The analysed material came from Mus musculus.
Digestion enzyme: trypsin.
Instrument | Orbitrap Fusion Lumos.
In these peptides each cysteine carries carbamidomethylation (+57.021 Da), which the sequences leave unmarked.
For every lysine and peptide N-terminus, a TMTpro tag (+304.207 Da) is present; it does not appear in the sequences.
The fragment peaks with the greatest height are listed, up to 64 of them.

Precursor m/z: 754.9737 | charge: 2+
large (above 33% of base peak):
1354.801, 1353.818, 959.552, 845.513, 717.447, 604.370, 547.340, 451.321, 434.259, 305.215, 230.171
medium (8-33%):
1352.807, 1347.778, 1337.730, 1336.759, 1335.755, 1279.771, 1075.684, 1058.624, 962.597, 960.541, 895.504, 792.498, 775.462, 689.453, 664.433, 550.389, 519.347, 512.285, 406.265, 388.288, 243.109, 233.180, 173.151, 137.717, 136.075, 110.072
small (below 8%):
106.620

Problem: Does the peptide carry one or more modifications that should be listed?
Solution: None.

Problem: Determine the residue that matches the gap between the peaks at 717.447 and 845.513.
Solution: The step is 128.066; glutamine (Q) has residue mass 128.059 and matches it.

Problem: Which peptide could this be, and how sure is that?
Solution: EIGIQNVK
Posterior probability: 99%

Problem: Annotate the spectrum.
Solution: y1 451.321, y2 550.389, y3 664.433, y4 792.498, y6 962.597, y7 1075.684, b1 434.259, b2 547.340, b3 604.370, b4 717.447, b5 845.513, b6 959.552, b7 1058.624, y4-17 775.462, a1 406.265, a2 519.347, a4 689.453, int. QN 243.109, intact tag 305.215